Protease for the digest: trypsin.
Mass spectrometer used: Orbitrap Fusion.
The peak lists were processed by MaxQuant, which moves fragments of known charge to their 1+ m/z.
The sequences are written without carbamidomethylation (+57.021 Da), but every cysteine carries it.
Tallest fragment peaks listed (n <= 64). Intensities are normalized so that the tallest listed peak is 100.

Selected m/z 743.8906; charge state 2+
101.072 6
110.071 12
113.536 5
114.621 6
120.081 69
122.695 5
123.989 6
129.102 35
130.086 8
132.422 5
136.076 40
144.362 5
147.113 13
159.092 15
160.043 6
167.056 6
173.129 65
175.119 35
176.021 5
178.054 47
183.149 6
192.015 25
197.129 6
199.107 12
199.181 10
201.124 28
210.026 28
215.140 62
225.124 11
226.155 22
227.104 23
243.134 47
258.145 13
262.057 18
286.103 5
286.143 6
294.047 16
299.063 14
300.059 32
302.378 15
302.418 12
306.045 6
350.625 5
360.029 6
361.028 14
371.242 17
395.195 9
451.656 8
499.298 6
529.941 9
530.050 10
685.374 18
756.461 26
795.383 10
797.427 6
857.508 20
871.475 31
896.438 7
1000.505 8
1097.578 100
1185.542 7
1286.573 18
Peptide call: ELFPESVWQPVR (high)
Formula: C70H103N17O19
Calculated monoisotopic mass: 1485.7616 Da
Precursor error: +3.4 ppm
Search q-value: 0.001
Order not shown by the fragments: E1-L2, S6-V7, P10-V11
Fragment matches:
101.072 6 immonium Q
110.071 12 unassigned
113.536 5 unassigned
114.621 6 unassigned
120.081 69 immonium F
122.695 5 unassigned
123.989 6 unassigned
129.102 35 unassigned
130.086 8 unassigned
132.422 5 unassigned
136.076 40 unassigned
144.362 5 unassigned
147.113 13 unassigned
159.092 15 immonium W
160.043 6 unassigned
167.056 6 unassigned
173.129 65 unassigned
175.119 35 y1
176.021 5 unassigned
178.054 47 unassigned
183.149 6 unassigned
192.015 25 unassigned
197.129 6 unassigned
199.107 12 unassigned
199.181 10 unassigned
201.124 28 unassigned
210.026 28 unassigned
215.140 62 a2
225.124 11 b2-H2O
226.155 22 unassigned
227.104 23 unassigned
243.134 47 b2
258.145 13 unassigned
262.057 18 unassigned
286.103 5 unassigned
286.143 6 unassigned
294.047 16 unassigned
299.063 14 unassigned
300.059 32 unassigned
302.378 15 unassigned
302.418 12 unassigned
306.045 6 unassigned
350.625 5 unassigned
360.029 6 unassigned
361.028 14 unassigned
371.242 17 y3
395.195 9 unassigned
451.656 8 unassigned
499.298 6 y4
529.941 9 unassigned
530.050 10 unassigned
685.374 18 y5
756.461 26 unassigned
795.383 10 unassigned
797.427 6 unassigned
857.508 20 unassigned
871.475 31 y7
896.438 7 unassigned
1000.505 8 y8
1097.578 100 y9
1185.542 7 unassigned
1286.573 18 unassigned